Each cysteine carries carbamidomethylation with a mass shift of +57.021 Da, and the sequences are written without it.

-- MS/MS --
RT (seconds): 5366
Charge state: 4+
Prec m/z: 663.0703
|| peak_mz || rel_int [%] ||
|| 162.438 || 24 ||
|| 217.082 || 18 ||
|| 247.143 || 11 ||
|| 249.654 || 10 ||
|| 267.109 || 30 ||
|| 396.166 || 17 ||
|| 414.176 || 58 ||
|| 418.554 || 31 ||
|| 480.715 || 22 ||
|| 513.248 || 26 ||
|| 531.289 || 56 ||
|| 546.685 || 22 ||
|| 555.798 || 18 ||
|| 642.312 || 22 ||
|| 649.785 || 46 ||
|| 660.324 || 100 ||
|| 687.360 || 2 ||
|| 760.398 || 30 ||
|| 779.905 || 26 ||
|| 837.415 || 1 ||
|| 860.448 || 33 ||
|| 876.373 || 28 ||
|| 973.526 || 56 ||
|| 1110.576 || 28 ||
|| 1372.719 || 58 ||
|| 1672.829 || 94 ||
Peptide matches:
1. EHFVFTDTDGQVYHITVEGNNVK - 0.99
Chemical formula: C118H173N31O39; Error: +0.5 ppm; Intensity explained: 61%; Cleavages seen: 9 of 22; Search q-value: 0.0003; Source protein: WD repeat-containing protein 11 (wdr11, A0A6P6QMY6); Residues whose order the peaks leave open: E1-H2, F5-T8, D9-Q11, V12-Y13, T16-E18, G19-K23
Peak annotations: {"531.289": "y5", "860.448": "y8", "973.526": "y9", "1110.576": "y10", "555.798": "y10++", "1372.719": "y12", "1672.829": "y15", "267.109": "b2", "414.176": "b3", "513.248": "b4", "396.166": "b3-H2O", "642.312": "b5-H2O", "217.082": "TD internal", "247.143": "FV internal"}

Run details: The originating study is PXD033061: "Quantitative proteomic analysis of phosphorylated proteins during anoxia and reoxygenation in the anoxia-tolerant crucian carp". Organism(s): Carassius carassius. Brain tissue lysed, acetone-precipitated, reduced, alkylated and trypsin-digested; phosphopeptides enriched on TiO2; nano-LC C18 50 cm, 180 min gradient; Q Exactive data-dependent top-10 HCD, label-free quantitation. Sample details: material: brain; extract: phosphopeptides (TiO2 enrichment). Protease for the digest: trypsin. The data come from Q Exactive.